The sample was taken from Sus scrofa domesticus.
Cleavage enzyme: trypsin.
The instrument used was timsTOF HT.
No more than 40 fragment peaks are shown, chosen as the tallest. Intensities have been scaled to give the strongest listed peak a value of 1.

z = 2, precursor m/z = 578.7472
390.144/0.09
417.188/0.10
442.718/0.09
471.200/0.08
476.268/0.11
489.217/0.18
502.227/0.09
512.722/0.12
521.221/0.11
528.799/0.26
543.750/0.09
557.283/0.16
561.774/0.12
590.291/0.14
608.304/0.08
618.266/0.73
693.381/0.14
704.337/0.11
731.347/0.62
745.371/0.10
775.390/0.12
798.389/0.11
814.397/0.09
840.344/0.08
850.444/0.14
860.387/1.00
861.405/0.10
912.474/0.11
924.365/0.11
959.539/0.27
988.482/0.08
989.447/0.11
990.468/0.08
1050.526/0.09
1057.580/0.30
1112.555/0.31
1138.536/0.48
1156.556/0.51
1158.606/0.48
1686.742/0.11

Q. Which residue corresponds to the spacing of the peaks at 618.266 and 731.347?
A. Subtraction gives 113.081, which matches the residue mass of leucine or isoleucine (L/I) (113.084).

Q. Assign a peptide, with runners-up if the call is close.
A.
1. DHHVEIEYD - 95%

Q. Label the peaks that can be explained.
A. b4 at 489.217, y4-H2O at 521.221, b5 at 618.266, b6 at 731.347, b7 at 860.387

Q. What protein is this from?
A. Fibrinogen gamma chain (FGG, A0A8D0SAB4), residues 438 to 446.

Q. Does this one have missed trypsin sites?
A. No.

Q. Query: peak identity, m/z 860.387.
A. That peak, m/z 860.387, is b7: the first 7 residues (DHHVEIE), charge 1+.

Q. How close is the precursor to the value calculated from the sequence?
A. Theoretical m/z 578.7489; mass error -3.0 ppm.